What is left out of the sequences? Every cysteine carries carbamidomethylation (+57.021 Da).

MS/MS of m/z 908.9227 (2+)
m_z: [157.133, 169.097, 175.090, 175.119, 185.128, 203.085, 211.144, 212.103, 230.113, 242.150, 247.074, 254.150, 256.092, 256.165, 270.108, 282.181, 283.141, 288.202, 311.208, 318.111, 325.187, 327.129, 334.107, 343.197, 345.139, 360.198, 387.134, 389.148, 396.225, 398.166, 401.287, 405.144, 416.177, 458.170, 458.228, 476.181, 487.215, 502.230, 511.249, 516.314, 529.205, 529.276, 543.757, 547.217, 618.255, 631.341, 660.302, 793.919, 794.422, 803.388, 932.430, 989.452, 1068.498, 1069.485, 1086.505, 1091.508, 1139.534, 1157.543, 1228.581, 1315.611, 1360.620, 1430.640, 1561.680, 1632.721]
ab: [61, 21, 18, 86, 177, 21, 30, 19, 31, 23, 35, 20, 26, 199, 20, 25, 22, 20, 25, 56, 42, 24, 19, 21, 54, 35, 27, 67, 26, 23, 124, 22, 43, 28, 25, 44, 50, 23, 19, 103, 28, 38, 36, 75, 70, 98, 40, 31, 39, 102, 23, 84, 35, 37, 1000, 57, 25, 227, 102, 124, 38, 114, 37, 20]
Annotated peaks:
157.133 → a2
169.097 → internal AP
175.090 → internal AM-CO
175.119 → y1
185.128 → b2
203.085 → internal AM
212.103 → internal SAA-H2O
230.113 → internal SAA
247.074 → internal MD
256.165 → b3
288.202 → y2
318.111 → internal AMD
334.107 → internal MDS
345.139 → internal DSAA
389.148 → internal AAMD
401.287 → y3
405.144 → internal AMDS
502.230 → b5
516.314 → y4
543.757 → y10++
631.341 → y5
660.302 → b7
803.388 → y7
932.430 → y8
989.452 → y9
1068.498 → y10-H2O
1069.485 → y10-NH3
1086.505 → y10
1139.534 → y11-H2O
1157.543 → y11
1228.581 → y12
1315.611 → y13
1430.640 → y14
1561.680 → y15
1632.721 → y16
Best hit: IAAMDSAAPGEGDDDLLR, probability 99%
Mods: none
Elemental formula: C74H121N21O30S
Calculated mass: 1815.8309 Da
Mass error: -0.0 ppm
Matched intensity: 77%
Cleavages seen: 15 of 17
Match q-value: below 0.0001
Measured neutral mass: 1815.831 Da

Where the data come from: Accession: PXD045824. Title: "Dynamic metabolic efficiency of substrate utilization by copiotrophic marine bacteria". The study's record names Alteromonas macleodii and Ruegeria pomeroyi DSS-3. The protein sample was treated with trypsin for digestion. Source instrument: Orbitrap Fusion.